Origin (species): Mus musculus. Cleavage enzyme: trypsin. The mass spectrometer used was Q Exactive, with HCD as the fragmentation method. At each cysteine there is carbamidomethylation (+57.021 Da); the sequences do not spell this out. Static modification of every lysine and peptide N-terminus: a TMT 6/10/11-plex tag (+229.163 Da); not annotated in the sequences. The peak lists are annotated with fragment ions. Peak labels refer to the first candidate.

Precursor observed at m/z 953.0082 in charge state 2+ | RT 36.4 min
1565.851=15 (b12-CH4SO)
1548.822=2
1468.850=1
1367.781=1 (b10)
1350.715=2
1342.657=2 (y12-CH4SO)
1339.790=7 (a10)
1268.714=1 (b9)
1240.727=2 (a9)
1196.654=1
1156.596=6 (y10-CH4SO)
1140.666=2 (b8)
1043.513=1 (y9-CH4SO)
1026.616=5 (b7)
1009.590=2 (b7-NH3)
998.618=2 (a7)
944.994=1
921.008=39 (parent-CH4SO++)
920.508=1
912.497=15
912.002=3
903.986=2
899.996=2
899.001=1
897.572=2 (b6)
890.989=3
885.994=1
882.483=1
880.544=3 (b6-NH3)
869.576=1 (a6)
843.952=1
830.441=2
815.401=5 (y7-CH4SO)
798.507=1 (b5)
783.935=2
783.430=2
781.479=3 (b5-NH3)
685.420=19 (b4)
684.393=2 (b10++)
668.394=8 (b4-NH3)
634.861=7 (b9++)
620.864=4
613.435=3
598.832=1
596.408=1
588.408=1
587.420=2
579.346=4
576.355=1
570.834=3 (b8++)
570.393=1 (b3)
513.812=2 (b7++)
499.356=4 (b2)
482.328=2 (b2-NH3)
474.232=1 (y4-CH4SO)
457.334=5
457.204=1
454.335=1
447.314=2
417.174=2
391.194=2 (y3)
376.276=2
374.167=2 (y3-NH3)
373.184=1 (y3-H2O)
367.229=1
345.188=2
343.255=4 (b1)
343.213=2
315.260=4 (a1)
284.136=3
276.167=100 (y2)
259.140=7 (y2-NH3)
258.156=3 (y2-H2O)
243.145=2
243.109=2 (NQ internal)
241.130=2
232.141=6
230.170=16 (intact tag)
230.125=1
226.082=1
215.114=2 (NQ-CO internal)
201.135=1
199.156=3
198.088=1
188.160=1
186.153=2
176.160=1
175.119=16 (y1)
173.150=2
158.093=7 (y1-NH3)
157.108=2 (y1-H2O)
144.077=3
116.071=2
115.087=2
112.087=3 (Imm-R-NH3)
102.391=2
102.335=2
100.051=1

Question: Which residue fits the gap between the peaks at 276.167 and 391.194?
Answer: Gap 115.027: aspartate (D), residue mass 115.027.

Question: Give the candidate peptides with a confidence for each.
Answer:
1. IRADIVENQVM[+15.9949]DTR 99%

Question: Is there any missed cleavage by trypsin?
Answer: Missed cleavage count: 1; located after R2.

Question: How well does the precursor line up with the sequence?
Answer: The m/z calculates to 953.0067, so the error is +1.6 ppm.

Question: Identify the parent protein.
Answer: Glutathione S-transferase Mu 1 (Gstm1, P10649), residues 95 to 108.

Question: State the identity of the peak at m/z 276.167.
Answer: Ion y2 is the peak at m/z 276.167: the last 2 residues (TR), charge 1+.